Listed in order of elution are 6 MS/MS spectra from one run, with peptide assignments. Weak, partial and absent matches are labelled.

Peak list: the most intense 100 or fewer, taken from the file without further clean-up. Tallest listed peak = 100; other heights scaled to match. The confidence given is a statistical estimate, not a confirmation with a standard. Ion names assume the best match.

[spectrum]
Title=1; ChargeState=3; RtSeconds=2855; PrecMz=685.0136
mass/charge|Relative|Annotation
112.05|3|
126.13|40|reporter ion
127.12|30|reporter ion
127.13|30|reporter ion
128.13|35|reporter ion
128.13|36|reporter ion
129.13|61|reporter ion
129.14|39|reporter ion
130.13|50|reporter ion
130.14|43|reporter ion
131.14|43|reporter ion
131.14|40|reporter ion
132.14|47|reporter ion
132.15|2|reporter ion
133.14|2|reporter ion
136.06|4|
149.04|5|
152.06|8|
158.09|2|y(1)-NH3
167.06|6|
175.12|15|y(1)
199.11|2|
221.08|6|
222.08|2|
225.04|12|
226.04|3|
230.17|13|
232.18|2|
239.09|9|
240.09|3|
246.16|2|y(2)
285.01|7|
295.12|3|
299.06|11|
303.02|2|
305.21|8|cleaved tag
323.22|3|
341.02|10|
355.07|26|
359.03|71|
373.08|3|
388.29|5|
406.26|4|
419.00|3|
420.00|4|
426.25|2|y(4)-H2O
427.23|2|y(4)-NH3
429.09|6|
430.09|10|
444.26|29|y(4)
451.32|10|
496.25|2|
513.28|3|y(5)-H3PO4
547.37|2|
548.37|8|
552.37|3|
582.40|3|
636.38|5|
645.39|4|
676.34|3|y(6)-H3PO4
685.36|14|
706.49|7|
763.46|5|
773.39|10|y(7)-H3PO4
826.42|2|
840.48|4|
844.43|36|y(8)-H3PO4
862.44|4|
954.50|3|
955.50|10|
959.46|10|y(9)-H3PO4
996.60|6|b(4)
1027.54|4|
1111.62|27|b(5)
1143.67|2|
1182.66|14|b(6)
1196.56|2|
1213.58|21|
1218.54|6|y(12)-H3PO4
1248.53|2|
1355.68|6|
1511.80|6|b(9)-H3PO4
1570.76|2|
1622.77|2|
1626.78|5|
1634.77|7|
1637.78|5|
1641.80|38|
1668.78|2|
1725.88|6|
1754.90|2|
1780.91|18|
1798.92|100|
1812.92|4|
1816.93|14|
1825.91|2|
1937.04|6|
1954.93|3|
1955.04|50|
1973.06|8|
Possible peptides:
1. [TMTpro]-K[TMTpro]GSDDAPYS[Phospho]PTAR | secure
Calculated mass: 2052.0174 Da
Bond coverage: 6 of 12
Species: Mus musculus
Neutral mass: 2052.019 Da

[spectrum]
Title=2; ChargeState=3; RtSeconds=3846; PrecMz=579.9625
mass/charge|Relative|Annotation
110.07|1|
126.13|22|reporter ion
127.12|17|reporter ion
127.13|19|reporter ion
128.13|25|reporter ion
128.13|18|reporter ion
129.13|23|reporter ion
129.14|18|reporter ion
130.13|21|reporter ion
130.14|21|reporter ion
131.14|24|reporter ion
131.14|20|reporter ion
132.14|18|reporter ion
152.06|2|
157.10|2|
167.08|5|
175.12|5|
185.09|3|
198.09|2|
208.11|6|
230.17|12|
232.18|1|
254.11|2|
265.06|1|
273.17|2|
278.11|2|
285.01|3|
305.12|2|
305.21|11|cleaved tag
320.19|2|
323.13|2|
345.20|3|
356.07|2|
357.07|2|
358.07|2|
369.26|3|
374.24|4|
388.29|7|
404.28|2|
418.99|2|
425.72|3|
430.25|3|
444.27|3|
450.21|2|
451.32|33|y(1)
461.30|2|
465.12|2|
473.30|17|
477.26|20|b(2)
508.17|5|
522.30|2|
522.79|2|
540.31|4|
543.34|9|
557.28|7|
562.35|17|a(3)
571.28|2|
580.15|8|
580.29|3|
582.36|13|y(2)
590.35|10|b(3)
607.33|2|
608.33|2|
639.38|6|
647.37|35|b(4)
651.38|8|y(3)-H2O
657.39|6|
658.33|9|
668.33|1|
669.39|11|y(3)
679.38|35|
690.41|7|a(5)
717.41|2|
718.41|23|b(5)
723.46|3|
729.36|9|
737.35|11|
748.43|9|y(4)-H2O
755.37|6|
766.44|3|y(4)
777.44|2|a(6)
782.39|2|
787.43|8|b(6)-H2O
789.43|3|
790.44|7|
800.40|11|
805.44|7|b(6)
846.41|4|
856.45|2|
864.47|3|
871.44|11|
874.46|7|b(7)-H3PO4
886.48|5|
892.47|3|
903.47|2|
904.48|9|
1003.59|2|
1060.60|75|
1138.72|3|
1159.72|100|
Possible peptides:
1. [TMTpro]-GDLGASS[Phospho]PSMK[TMTpro] | favoured
2. [TMTpro]-GDLGASSPS[Phospho]MK[TMTpro] | outside chance
The fragments leave the site open.
Species: Mus musculus
Neutral mass: 1736.866 Da

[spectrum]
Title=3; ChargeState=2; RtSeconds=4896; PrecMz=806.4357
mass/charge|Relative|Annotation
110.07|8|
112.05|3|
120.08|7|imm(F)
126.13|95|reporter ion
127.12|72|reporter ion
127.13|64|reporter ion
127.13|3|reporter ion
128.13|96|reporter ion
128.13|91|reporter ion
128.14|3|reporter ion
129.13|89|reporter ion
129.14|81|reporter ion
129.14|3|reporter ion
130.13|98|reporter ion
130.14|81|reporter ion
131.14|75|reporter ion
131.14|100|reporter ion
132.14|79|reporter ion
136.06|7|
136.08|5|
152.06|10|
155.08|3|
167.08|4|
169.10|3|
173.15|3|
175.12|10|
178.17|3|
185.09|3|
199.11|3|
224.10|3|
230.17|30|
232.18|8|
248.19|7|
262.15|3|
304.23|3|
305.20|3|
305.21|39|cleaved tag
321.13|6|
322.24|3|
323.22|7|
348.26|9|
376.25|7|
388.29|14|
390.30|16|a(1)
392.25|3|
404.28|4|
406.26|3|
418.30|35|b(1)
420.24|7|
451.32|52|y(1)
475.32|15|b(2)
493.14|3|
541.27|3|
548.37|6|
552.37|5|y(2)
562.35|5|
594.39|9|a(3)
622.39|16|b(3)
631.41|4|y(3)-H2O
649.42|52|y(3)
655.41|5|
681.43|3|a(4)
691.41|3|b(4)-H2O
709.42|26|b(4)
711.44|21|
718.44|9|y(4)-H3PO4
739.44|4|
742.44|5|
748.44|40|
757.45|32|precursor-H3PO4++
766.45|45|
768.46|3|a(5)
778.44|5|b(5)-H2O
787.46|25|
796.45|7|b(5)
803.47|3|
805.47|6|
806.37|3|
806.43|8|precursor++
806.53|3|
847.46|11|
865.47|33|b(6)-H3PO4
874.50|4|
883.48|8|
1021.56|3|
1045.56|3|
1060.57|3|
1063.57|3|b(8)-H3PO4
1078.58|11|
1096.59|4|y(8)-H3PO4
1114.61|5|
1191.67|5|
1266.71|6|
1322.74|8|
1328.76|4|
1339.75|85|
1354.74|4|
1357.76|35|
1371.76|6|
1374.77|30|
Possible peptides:
1. [TMTpro]-LGFSSS[Phospho]PTK[TMTpro] | secure
Calculated mass: 1610.8566 Da
Bond coverage: 8 of 8
Species: Mus musculus
Neutral mass: 1610.857 Da

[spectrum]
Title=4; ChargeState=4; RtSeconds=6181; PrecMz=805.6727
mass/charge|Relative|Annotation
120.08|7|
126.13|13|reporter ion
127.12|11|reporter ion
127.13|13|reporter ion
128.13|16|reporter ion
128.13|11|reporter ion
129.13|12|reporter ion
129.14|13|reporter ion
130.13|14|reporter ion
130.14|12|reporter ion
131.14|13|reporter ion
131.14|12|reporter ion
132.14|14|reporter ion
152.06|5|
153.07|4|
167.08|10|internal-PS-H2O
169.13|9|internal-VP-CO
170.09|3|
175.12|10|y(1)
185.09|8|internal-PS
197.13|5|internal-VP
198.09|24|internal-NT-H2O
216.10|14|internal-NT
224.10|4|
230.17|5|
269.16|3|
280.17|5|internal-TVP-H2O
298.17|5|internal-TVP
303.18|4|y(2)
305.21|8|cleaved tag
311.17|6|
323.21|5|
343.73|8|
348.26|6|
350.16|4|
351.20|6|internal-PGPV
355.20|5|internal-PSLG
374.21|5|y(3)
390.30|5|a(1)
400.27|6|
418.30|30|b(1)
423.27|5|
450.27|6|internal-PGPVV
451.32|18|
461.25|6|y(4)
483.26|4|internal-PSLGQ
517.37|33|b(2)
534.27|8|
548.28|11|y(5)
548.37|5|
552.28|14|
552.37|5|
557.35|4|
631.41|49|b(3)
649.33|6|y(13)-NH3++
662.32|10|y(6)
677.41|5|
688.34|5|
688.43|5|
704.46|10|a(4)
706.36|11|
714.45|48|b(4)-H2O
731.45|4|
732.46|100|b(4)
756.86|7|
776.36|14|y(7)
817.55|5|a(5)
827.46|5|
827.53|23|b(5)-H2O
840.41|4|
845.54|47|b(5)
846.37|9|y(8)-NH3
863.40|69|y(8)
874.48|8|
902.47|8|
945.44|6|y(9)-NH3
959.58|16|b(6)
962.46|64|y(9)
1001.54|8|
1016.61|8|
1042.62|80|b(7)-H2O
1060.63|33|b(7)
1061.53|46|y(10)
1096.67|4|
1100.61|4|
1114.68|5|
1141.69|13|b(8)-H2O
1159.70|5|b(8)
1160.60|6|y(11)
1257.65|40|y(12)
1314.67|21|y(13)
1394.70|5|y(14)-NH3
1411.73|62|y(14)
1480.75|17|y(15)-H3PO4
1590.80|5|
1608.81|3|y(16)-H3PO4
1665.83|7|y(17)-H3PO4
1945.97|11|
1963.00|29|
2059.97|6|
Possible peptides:
1. [TMTpro]-LVNTLNTVPSLGQS[Phospho]PGPVVVSNNSSAQR | probable
2. [TMTpro]-LVNTLNTVPS[Phospho]LGQSPGPVVVSNNSSAQR | outside chance
The fragments leave the site open.
Calculated mass: 3218.6621 Da
Bond coverage: 22 of 27
Species: Mus musculus
Neutral mass: 3218.662 Da

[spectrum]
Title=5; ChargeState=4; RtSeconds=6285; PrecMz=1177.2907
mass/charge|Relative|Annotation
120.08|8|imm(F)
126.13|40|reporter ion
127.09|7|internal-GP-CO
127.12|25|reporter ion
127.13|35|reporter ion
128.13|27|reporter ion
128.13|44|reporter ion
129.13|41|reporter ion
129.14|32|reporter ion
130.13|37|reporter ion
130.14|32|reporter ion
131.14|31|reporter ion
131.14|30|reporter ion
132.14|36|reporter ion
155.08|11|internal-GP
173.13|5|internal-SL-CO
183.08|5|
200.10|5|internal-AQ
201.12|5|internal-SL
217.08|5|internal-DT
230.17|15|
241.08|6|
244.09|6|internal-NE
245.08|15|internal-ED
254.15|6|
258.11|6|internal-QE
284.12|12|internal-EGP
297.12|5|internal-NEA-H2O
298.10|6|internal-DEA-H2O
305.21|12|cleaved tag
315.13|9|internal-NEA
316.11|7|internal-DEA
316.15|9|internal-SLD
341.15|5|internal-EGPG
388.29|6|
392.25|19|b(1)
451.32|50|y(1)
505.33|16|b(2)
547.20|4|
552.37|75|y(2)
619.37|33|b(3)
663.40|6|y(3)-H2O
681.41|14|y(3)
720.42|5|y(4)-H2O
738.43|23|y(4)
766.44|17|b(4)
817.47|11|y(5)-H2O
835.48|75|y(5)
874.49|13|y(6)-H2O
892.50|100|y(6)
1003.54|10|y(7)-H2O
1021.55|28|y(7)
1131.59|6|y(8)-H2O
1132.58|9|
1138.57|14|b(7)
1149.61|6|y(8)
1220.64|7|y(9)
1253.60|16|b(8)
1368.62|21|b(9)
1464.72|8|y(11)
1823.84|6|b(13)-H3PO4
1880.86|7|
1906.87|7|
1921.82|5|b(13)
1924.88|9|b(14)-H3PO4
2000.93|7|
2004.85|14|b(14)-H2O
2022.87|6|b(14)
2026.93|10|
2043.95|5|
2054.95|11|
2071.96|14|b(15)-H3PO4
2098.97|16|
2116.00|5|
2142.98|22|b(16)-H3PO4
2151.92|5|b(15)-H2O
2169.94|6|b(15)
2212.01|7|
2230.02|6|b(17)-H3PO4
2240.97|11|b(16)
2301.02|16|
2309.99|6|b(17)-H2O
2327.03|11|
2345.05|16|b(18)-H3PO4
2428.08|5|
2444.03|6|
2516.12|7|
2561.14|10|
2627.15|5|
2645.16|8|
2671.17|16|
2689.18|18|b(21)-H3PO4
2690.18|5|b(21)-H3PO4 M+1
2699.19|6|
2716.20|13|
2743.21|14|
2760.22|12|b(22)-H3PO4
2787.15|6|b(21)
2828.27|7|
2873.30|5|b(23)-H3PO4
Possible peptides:
1. [TMTpro]-SLNFQEDDDTS[Phospho]RETFASDTNEALASLDEAQEGPGETK[TMTpro] | favoured
2. [TMTpro]-SLNFQEDDDT[Phospho]SRETFASDTNEALASLDEAQEGPGETK[TMTpro] | outside chance
The fragments leave the site open.
Species: Mus musculus
Neutral mass: 4705.134 Da

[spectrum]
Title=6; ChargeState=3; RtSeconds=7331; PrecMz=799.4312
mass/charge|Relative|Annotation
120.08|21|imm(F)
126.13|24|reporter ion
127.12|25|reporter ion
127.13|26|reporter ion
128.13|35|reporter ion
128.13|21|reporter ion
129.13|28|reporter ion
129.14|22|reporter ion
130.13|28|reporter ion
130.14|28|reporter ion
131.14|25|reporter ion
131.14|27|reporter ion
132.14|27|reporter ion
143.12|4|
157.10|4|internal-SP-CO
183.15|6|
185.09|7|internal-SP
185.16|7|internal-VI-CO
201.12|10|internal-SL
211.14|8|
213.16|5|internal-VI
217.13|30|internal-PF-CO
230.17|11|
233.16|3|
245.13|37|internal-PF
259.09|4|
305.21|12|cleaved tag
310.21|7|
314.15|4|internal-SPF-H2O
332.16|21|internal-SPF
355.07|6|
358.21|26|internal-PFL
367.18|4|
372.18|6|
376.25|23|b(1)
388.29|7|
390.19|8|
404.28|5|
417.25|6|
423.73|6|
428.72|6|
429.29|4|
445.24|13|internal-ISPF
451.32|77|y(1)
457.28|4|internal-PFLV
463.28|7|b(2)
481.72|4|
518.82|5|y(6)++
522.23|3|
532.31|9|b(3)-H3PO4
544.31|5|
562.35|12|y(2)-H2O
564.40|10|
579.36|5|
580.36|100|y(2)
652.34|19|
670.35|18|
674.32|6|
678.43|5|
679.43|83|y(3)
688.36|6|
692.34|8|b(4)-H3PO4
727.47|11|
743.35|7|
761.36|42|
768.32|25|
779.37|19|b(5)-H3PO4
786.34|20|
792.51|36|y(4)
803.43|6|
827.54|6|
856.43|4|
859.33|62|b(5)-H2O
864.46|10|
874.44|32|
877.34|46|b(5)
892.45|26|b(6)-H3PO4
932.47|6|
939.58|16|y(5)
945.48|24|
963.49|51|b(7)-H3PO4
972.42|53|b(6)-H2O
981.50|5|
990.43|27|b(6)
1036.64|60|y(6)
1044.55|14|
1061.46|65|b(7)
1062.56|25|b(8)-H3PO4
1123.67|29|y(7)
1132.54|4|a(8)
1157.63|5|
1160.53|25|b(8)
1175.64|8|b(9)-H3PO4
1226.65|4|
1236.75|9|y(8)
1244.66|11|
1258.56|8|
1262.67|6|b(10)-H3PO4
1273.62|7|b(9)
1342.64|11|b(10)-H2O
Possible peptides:
1. [TMTpro]-ASS[Phospho]C[Carbamidomethyl]SLAVISPFLVEK[TMTpro] | probable
Calculated mass: 2395.2719 Da
Bond coverage: 13 of 15
Species: Mus musculus
Neutral mass: 2395.272 Da

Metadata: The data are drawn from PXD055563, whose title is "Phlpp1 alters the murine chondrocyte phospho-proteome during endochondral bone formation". The sample derives from Mus musculus. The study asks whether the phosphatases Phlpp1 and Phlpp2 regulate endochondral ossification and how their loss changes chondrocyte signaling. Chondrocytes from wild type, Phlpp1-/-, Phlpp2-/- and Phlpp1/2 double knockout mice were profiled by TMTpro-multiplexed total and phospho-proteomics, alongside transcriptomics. Recorded for this sample: material: chondrocytes; extract: phosphopeptide enriched (Fe-NTA); fraction: 09. Enzyme used for proteolysis: trypsin. MS/MS acquired on Orbitrap Fusion Lumos.